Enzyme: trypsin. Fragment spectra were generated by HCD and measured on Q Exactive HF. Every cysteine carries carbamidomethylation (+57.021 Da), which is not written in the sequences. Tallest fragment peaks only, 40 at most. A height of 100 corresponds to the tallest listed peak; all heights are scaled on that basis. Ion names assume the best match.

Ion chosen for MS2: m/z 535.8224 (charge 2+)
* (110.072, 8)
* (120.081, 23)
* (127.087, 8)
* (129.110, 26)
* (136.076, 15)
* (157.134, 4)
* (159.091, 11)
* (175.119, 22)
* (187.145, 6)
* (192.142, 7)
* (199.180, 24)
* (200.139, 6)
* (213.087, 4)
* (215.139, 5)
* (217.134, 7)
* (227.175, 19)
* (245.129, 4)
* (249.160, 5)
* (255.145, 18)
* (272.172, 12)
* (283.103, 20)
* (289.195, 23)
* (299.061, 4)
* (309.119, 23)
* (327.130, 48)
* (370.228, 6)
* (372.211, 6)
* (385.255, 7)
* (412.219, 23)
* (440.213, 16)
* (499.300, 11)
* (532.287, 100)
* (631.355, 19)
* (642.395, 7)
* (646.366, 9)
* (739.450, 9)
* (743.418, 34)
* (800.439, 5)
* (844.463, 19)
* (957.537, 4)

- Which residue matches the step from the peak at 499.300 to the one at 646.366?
  The gap is 147.066, which matches phenylalanine (F), residue mass 147.068.

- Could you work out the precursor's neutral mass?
  Neutral mass = 2 × (m/z − 1.00728) = 1069.630 Da.

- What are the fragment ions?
  y1 +R = 175.12 | y3 +PI = 385.26 | y4 +N = 499.30 | y5 +F = 646.37 | y6 +P = 743.42 | y6(2+) = 372.21 | y7 +T = 844.46 | b2 +IL = 227.18 | a2 = 199.18 | F immonium = 120.08

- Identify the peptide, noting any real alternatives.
  ILTPFNPIR
Match confidence: 95%

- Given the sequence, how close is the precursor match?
  The error is +1.7 ppm relative to the theoretical m/z of 535.8215.

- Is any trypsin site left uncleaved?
  No missed cleavages.

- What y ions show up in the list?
  y1, y3, y4, y5, y6 and y7.

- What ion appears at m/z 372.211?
  m/z 372.211, ion y6(2+), the last 6 residues (PFNPIR), charge 2+.